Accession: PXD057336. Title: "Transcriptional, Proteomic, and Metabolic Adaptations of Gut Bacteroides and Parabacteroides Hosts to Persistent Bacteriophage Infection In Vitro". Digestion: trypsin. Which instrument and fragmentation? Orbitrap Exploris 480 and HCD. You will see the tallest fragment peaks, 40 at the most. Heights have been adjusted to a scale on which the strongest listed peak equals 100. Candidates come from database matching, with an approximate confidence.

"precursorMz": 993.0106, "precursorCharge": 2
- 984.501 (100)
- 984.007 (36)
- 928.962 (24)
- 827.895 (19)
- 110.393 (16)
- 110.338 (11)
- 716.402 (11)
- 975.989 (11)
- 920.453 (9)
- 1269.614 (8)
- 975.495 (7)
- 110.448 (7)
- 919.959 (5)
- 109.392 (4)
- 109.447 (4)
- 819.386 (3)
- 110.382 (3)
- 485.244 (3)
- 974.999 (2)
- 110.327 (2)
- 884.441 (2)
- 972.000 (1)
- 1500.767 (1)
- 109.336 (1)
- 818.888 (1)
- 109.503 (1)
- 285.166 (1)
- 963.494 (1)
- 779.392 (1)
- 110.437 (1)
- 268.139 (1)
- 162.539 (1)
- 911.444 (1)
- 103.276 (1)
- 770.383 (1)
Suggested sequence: QRAENLSQNIDRNDLAK - 90%
Precursor error: -1.0 ppm | Share of listed intensity explained: 67% | Bond coverage: 7 of 16 | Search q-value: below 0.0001 | Order taken from the database: Q1-R2, A3-E4, N5-D11, R12-N13
Peak assignments:
716.402: y6
1500.767: y13
285.166: b2 +QR
485.244: b4 +AE
1269.614: b11
770.383: b13^2 +RN
827.895: b14^2 +D
884.441: b15^2 +L
919.959: b16^2 +A
268.139: b2-NH3
818.888: b14-H2O^2
819.386: b14-NH3^2
911.444: b16-NH3^2
984.007: p-H2O^2
984.501: p-NH3^2
920.453: b16^2 13C